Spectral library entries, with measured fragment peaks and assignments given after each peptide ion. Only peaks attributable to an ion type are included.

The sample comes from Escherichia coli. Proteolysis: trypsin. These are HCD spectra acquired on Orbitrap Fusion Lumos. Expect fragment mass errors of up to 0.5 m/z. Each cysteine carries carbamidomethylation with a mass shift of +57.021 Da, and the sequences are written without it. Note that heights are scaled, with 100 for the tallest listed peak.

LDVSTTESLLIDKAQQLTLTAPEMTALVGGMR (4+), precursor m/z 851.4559
175.19:25 = y1|201.16:29 = a2|
229.15:34 = b2|328.24:17 = b3|
420.25:62 = y4|519.29:57 = y5|
520.32:15 = y5 isotope|581.56:41 = y11(2+)|
632.40:55 = y6|633.37:22 = y6 isotope|
703.44:44 = y7|704.41:22 = y7 isotope|
708.40:29 = b13(2+)|804.49:40 = y8|
805.53:27 = y8 isotope|847.35:17 = precursor-18(4+)|
928.56:32 = b17(2+)|935.55:35 = y9|
936.59:20 = y9 isotope|1035.62:26 = b19(2+)|
1064.61:23 = y10|1161.65:100 = y11|
1162.66:58 = y11 isotope|1333.76:23 = y13
Match confidence: high, 99%

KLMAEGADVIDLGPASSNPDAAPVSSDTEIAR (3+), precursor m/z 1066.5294
175.12:13 = y1|187.23:5 = b3(2+)|
355.22:15 = b3-18|359.31:9 = y3|
373.29:7 = b3|426.29:5 = b4-18|
444.27:9 = b4|545.37:5 = a5|
573.40:9 = b5|589.42:28 = y5|
590.50:7 = y5 isotope|701.44:6 = b7|
704.39:6 = y6|714.91:5 = y14(2+)|
791.49:8 = y7|816.47:15 = b8|
817.47:6 = b8 isotope|878.54:27 = y8|
879.52:12 = y8 isotope|915.57:17 = b9|
916.58:9 = b9 isotope|977.61:9 = y9|
1056.69:5 = y10-18|1057.61:6 = y10-17|
1074.67:100 = y10|1075.63:51 = y10 isotope|
1143.67:17 = b11|1144.66:9 = b11 isotope|
1145.61:23 = y11|1146.61:13 = y11 isotope|
1216.71:18 = y12|1217.70:11 = y12 isotope|
1256.73:10 = b12|1257.76:6 = b12 isotope|
1313.78:12 = b13|1314.77:11 = b13 isotope|
1331.74:5 = y13|1428.80:23 = y14|
1429.82:18 = y14 isotope
Match confidence: high, 99%

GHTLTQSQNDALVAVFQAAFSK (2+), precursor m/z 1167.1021
120.24:36 = Imm-F|129.28:26 = y1-18|
147.26:17 = y1|167.26:24 = a2|
195.25:90 = b2|234.32:54 = y2|
278.26:50 = b3-18|296.30:100 = b3|
363.32:17 = y3-18|381.32:49 = y3|
382.31:15 = y3 isotope|391.32:40 = b4-18|
409.34:41 = b4|452.36:39 = y4|
492.36:29 = b5-18|510.39:17 = b5|
523.39:34 = y5|620.41:21 = b6-18|
638.37:18 = b6|651.41:19 = y6|
798.49:35 = y7|897.52:17 = y8|
968.61:25 = y9|969.61:17 = y9 isotope|
1019.61:24 = y19(2+)|1153.63:15 = b11
Match confidence: high, 99%

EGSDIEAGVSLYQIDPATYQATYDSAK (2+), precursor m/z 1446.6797
129.10:29 = y1-18|136.07:60 = Imm-Y|
147.16:29 = y1|187.13:29 = b2|
305.22:45 = y3|371.16:100 = b4-18|
372.23:27 = b4-18 isotope|389.19:86 = b4|
420.24:53 = y4|474.30:49 = a5|
484.24:69 = b5-18|502.23:33 = b5|
583.27:63 = y5|613.27:55 = b6-18|
631.22:25 = b6|666.32:25 = y6-18|
684.39:99 = y6|702.41:26 = b7|
741.40:26 = b8-18|755.38:77 = y7|
756.39:34 = y7 isotope|759.32:24 = b8|
866.42:36 = y8-17|883.45:35 = y8|
1046.68:43 = y9|1047.59:30 = y9 isotope|
1315.63:80 = y12
Match confidence: high, 99%